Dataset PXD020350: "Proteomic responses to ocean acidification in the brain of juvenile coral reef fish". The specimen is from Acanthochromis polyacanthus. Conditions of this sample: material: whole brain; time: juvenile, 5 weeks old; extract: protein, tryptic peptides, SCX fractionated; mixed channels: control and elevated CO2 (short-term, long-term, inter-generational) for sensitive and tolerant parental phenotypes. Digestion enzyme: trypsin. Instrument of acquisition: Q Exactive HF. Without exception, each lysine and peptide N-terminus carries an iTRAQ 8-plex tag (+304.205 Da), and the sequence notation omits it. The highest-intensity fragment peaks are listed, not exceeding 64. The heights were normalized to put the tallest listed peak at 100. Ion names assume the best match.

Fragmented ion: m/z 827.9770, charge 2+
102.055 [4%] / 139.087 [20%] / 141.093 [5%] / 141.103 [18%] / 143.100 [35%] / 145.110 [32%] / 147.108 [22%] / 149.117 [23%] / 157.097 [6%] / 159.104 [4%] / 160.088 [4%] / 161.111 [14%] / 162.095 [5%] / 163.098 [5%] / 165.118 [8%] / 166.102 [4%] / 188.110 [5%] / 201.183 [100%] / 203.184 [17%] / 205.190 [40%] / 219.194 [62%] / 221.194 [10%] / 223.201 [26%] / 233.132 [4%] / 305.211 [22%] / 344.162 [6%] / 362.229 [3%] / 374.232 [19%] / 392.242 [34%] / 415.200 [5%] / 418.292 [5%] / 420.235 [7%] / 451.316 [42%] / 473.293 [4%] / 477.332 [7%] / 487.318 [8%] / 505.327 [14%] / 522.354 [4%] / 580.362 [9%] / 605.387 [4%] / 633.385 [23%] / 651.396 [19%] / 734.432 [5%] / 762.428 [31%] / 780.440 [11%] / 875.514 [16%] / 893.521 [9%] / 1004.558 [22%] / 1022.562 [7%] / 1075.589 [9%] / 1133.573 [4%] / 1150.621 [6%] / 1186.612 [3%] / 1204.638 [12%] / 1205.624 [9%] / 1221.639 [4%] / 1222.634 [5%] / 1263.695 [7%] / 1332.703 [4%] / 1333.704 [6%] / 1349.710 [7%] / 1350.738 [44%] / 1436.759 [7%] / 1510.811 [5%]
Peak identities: imm. E 102.055, tag ion 305.211, b1 392.242, y1 451.316, a2 477.332, b2-18 487.318, b2 505.327, y2 580.362, a3 605.387, b3 633.385, y3 651.396, a4 734.432, b4 762.428, y4 780.440, b5 875.514, y5 893.521, b6 1004.558, y6 1022.562, b7 1075.589, y7 1150.621, b8-18 1186.612, b8 1204.638, y8 1263.695
Best candidate: SLQELEAEK
Probability: 0.99
Precursor error: -0.3 ppm
Explained intensity: 34%
Backbone bonds with an ion: 8 of 8
From protein: NAD(P) transhydrogenase, mitochondrial (A0A3Q1H1D4)
Residues: 455-463
Observed mass: 1653.939 Da
Residues the ladder does not order: none